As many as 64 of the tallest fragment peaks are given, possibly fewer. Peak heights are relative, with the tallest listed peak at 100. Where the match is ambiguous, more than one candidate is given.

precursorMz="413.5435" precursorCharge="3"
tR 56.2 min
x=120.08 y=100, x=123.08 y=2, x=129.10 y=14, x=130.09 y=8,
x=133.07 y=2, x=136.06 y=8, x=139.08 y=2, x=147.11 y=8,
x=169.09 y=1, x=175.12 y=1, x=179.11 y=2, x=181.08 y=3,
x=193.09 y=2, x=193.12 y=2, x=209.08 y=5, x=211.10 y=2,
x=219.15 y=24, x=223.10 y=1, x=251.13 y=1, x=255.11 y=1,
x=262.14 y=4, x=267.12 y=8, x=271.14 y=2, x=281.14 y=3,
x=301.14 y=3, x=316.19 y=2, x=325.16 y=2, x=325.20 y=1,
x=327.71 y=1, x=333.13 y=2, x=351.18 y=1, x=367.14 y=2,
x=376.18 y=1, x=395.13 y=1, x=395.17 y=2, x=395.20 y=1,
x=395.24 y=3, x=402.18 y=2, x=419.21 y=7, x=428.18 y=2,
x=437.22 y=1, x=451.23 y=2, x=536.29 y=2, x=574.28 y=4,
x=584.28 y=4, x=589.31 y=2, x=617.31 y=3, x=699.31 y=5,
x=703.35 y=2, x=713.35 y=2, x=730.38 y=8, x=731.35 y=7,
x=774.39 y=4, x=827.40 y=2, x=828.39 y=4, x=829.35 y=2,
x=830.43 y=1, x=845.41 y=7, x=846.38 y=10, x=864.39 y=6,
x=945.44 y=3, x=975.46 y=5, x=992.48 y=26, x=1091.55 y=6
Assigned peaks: 120.08 -> imm(F), 992.48 -> y(8), 219.15 -> a(2), 129.10 -> y(1)-H2O, 147.11 -> y(1), 730.38 -> y(6), 130.09 -> y(1)-NH3, 845.41 -> y(7), 419.21 -> internal FDR, 1091.55 -> y(9), 975.46 -> y(8)-NH3, 574.28 -> y(5), 262.14 -> y(2), 828.39 -> y(7)-NH3, 428.18 -> internal PTND, 713.35 -> y(6)-NH3, 827.40 -> y(7)-H2O, 376.18 -> y(3)
Best match: FVFDRPTNDK
Estimated probability: 99%
Mods: none; Intensity explained: 65%; Residues the ladder does not order: P6-T7

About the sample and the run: organism=Homo sapiens. Sample conditions: material: lung tumor tissue; clinical group: non-small cell lung carcinoma; extract: MHC class I immunoprecipitation (W6/32), eluted peptides. The analysis was done without digesting the sample with a protease. Spectrometer: orbitrap.